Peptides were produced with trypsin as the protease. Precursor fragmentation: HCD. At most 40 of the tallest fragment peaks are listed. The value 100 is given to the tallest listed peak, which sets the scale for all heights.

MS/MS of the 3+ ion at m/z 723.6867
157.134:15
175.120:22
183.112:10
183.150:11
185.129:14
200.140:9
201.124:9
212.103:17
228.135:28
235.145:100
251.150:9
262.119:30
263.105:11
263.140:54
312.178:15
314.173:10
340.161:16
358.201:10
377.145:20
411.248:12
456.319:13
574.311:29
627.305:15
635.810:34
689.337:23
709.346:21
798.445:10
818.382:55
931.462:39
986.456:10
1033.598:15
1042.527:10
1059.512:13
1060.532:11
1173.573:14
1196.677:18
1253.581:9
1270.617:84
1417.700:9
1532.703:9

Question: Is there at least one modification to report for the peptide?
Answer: No, there is none to report.

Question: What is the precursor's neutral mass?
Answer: Neutral mass: 2168.038 Da; formula: (m/z − 1.00728) × 3.

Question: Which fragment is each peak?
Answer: 175.120 y1, 200.140 internal IN-CO, 212.103 internal PN, 228.135 internal IN, 235.145 a2, 262.119 internal NF, 263.105 internal FD, 263.140 b2, 312.178 y2, 340.161 internal PNQ, 377.145 internal NFD, 411.248 y3, 574.311 y4, 627.305 y10-NH3 2+, 635.810 y10 2+, 689.337 y5, 709.346 y11 2+, 818.382 y6, 931.462 y7, 1059.512 y8, 1173.573 y9, 1253.581 y10-NH3, 1270.617 y10, 1417.700 y11, 1532.703 y12

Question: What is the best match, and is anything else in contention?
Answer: YVINFDFPNQIEDYVHR (confidence 99%)

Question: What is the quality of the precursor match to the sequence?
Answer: With a calculated m/z of 723.6848, the error comes to +2.6 ppm.

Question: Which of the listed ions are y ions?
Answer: y1, y2, y3, y4, y5, y6, y7, y8, y9, y10, y11 and y12.

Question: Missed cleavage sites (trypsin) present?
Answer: No site was missed.